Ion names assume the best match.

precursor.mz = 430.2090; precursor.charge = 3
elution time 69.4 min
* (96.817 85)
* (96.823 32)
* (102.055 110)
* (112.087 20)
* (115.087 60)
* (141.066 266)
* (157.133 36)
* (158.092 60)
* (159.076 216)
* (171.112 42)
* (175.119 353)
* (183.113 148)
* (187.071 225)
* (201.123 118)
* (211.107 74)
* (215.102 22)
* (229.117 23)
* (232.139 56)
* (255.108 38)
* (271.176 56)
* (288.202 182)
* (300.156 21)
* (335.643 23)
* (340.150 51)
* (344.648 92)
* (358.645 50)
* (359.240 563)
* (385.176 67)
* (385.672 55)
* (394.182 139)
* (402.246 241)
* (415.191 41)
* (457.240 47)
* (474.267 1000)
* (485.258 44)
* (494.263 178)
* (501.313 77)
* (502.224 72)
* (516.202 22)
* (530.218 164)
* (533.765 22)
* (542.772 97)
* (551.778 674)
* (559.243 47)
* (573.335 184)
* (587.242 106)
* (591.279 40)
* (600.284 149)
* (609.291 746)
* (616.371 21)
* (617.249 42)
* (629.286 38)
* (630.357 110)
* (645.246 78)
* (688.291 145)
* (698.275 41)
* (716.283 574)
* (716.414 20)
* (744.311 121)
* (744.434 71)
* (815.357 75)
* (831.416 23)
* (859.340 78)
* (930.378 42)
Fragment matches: 175.119 (y1 +R), 288.202 (y2 +L), 359.240 (y3 +A), 474.267 (y4 +D), 573.335 (y5 +V), 831.416 (y7 +EE), 494.263 (y8^2 +R), 551.778 (y9^2 +D), 609.291 (y10^2 +D), 187.071 (b2 +AD), 587.242 (b5 +DRE), 716.283 (b6 +E), 358.645 (b6^2), 815.357 (b7 +V), 930.378 (b8 +D), 158.092 (y1-NH3), 271.176 (y2-NH3), 457.240 (y4-NH3), 485.258 (y8-H2O^2), 542.772 (y9-H2O^2), 600.284 (y10-H2O^2), 698.275 (b6-H2O), 159.076 (a2), 559.243 (a5), 688.291 (a6), 201.123 (internal EV-CO), 211.107 (internal EV-H2O), 215.102 (internal VD), 229.117 (internal EV), 300.156 (internal DAL), 415.191 (internal REE), 516.202 (internal DDRE), 530.218 (internal DREE), 102.055 (Imm-E), 112.087 (Imm-R-NH3)
Call: ADDREEVDALR
Conf.: firm, 99%
Elemental formula: C51H85N17O22 | Mass error: -0.3 ppm | Matched intensity: 75% | Cleavages seen: 10 of 10 | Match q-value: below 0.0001 | Precursor neutral mass: 1287.605 Da | Residues the ladder does not order: none

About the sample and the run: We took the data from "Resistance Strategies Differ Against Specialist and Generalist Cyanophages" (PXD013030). Recorded for this sample: organism: Synechococcus; treatment: cyanophage infection. Protease: trypsin. Fragmentation: HCD; instrument: Q Exactive.